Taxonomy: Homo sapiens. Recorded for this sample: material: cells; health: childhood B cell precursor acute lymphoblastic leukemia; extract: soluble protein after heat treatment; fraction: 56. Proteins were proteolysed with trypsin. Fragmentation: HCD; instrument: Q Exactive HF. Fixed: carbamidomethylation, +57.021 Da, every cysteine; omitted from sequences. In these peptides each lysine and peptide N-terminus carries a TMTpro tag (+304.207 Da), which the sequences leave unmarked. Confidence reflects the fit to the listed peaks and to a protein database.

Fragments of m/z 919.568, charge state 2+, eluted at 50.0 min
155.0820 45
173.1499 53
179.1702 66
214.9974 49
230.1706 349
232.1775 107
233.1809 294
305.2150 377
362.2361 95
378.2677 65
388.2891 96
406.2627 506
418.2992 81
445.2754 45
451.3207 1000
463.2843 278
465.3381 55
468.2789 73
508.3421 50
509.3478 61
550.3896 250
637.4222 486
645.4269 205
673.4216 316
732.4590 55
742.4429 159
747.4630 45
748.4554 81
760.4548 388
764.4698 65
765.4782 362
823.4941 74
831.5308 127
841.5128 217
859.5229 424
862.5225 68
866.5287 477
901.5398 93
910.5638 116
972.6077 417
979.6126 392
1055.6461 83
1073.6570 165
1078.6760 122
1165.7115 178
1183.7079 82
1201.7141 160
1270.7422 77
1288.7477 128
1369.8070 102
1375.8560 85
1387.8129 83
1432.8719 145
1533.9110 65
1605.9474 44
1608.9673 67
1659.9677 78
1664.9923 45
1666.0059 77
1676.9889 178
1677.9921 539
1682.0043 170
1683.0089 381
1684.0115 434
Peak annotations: y1 at 451.3207; b1 at 406.2627; y3 at 637.4222; y5 at 866.5287; b6 at 859.5229; b7 at 972.6077; y6 at 979.6126; b5 at 760.4548; cleaved tag at 305.2150; y4 at 765.4782; b4 at 673.4216; b2 at 463.2843; y2 at 550.3896; b6-H2O at 841.5128; a4 at 645.4269; y8 at 1165.7115; b8 at 1073.6570; b9 at 1201.7141; b5-H2O at 742.4429; y11 at 1432.8719; b10 at 1288.7477; a6 at 831.5308; y7 at 1078.6760; p-H2O²⁺ at 910.5638; b11-H2O at 1369.8070; y10 at 1375.8560; b8-H2O at 1055.6461; b11 at 1387.8129; b9-H2O at 1183.7079; y4-NH3 at 748.4554; b10-H2O at 1270.7422; a1 at 378.2677; a5 at 732.4590; internal GP at 155.0820; b2-H2O at 445.2754; y4-H2O at 747.4630
Candidates, best first:
1. TGPLSVLTQSVK (very strong)
PTMs: only the fixed ones; Chemical formula: C70[13C]14H146N16[15N]4O24; Matched intensity: 68%; Bond coverage: 10 of 11; Protein: Small nuclear ribonucleoprotein Sm D2 (SNRPD2, P62316); Protein's organism: Homo sapiens; Observed mass: 1837.121 Da; Specificity: one end was not made by the enzyme